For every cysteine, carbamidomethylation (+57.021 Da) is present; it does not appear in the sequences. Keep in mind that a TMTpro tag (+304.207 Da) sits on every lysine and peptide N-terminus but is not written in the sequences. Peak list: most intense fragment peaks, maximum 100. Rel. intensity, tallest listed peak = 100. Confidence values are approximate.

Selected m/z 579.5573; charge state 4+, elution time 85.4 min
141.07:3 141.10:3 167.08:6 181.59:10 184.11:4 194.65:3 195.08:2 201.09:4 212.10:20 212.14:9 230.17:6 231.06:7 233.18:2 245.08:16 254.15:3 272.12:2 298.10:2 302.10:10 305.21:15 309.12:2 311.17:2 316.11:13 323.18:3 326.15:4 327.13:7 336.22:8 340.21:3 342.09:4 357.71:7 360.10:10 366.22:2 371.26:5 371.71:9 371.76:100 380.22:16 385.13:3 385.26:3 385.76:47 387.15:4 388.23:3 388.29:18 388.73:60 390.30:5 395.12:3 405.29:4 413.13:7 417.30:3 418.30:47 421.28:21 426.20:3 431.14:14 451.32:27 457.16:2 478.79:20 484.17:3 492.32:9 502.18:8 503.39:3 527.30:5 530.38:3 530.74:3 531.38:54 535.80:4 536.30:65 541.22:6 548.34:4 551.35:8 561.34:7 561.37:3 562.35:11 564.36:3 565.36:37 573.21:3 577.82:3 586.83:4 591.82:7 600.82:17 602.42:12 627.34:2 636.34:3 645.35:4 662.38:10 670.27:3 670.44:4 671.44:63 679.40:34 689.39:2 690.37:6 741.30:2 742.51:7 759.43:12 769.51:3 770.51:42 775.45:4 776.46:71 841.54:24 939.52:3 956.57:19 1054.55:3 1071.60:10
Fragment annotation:
ion	m/z
y4	776.46
b4-H3PO4	671.44
y4 2+	388.73
b2	531.38
b1	418.30
b5-H3PO4	770.51
y2	565.36
y3	679.40
y1	451.32
b6-H3PO4	841.54
int. PN	212.10
b7-H3PO4	956.57
int. DE	245.08
y4-NH3 2+	380.22
whole tag	305.21
int. ADDE	431.14
int. DEA	316.11
y4-NH3	759.43
b3	602.42
b8-H3PO4	1071.60
y3-NH3	662.38
int. ADD	302.10
int. DDE	360.10
int. DD	231.06
a1	390.30
int. PN-CO	184.11
int. DEAA	387.15
int. EA	201.09
int. PNN	326.15
int. DDE-H2O	342.09
y2-NH3	548.34
b6	939.52
y3 2+	340.21
b7	1054.55
a2	503.39
int. DEA-H2O	298.10
int. EAA	272.12
int. VPN	311.17
Peptide call: LIAS(+79.97)VADDEAAVPNNK 99%
Modifications: phosphorylation on S4; Calculated mass: 2314.2067 Da; Precursor error: -2.8 ppm; Share of listed intensity explained: 56%; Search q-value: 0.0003; Precursor neutral mass: 2314.200 Da; Residues whose order the peaks leave open: S4-A6, D8-V12

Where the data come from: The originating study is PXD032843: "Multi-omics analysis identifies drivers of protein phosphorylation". The sample is from Mus musculus. The study asks which genetic factors drive protein phosphorylation across genetically diverse mice. Heart, kidney and liver from one male and one female mouse of each of 58 Collaborative Cross strains were profiled for proteins, phosphopeptides and transcripts. Phosphorylation QTL were mapped and mediation analysis identified kinases and other regulators. Each run is a TMT multiplex of many mice. Recorded for this sample: strain: Collaborative Cross strains (mixed in multiplex); material: heart; treatment: fasted 6 hours; extract: Fe-NTA phosphopeptide enrichment; multiplexed samples: male and female mice of 58 Collaborative Cross strains plus pooled reference. For digestion, trypsin was used. Fragmentation was carried out by HCD.